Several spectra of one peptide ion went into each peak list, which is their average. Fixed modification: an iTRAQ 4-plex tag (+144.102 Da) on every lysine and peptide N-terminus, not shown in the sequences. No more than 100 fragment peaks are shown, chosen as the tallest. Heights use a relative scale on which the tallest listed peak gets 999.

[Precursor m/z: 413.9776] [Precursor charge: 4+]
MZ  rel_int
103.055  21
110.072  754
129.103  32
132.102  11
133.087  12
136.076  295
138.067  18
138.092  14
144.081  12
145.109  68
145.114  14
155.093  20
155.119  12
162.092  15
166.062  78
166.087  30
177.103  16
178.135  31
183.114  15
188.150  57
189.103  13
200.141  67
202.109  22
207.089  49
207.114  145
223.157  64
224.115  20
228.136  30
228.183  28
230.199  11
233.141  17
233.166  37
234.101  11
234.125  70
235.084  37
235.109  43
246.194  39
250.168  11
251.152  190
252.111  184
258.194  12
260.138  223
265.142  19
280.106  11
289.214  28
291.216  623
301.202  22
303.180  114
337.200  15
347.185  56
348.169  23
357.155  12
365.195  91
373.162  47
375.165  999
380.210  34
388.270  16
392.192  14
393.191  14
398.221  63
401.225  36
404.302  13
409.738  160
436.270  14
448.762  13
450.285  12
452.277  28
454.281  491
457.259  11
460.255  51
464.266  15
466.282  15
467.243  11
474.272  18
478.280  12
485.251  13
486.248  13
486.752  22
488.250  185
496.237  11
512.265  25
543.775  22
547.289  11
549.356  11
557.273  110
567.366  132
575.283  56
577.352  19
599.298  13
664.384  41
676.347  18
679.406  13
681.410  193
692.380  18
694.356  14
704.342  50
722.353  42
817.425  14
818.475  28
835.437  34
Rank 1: DDLSFLHNIYK (99%)
Theoretical neutral mass: 1651.8813 Da; Explained intensity: 80%; Order not fixed by the main ion series: none
Labelled peaks: 291.216 y1, 454.281 y2, 567.366 y3, 681.410 y4, 818.475 y5, 409.738 y5^2, 466.282 y6^2, 260.138 b1, 375.165 b2, 488.250 b3, 575.283 b4, 722.353 b5, 835.437 b6, 486.752 b7^2, 543.775 b8^2, 436.270 y2-H2O, 549.356 y3-H2O, 664.384 y4-NH3, 401.225 y5-NH3^2, 357.155 b2-H2O, 557.273 b4-H2O, 704.342 b5-H2O, 817.425 b6-H2O, 460.255 a3, 547.289 a4, 694.356 a5, 200.141 int. NI-CO, 207.114 int. SF-CO, 223.157 int. LH-CO, 224.115 int. HN-CO, 228.136 int. NI, 235.109 int. SF, 251.152 int. LH, 252.111 int. HN, 365.195 int. LHN, 398.221 int. FLH, 478.280 int. LHNI, 485.251 int. SFLH, 512.265 int. FLHN, 110.072 imm H, 136.076 imm Y, 145.109 intact tag

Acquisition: Sample origin: Plasmodium falciparum. Note that fragmentation was by HCD.